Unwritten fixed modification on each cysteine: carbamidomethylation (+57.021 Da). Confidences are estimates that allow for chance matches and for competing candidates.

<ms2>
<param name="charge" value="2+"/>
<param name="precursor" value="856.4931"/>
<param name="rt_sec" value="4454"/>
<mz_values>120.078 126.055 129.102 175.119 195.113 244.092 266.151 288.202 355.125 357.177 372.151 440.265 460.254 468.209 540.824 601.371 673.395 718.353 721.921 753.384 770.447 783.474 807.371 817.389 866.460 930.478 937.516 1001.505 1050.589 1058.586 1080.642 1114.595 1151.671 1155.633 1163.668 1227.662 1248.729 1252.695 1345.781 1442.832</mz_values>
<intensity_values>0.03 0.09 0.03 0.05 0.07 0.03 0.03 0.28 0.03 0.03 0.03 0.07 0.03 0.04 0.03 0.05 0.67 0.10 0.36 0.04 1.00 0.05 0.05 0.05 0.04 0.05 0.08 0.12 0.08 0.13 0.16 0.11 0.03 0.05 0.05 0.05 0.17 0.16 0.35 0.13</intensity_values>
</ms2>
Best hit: ATPPPPAPLSPGLIDLR (99%)
Mods: none | Chemical formula: C79H130N20O22 | Calculated mass: 1710.9669 Da | Precursor error: +2.8 ppm | Source protein: tRNA-binding domain-containing protein (SMACR_01042, A0A8S8ZTN3) | Protein's organism: Sordaria macrospora | Measured neutral mass: 1710.972 Da | Residues whose order the peaks leave open: A1-T2, P8-S10, P11-D15
Peak identities: {"y15^2": 770.447, "y13^2": 673.395, "y14^2": 721.921, "y13": 1345.781, "y2": 288.202, "y12": 1248.729, "y10": 1080.642, "y14": 1442.832, "PP internal": 195.113, "y1": 175.119, "y7": 783.474, "PPPPA internal": 460.254, "y10^2": 540.824, "PPA internal": 266.151, "y11": 1151.671}

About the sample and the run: The sample originates from Sordaria macrospora. Conditions of this sample: strain: R19027 (wild type); genotype: wild type; genome: PRJNA391581; material: mycelium; time: 7 days; medium: BMM liquid medium; method: trypsin digestion, pH 8. Digestion of the proteins employed trypsin.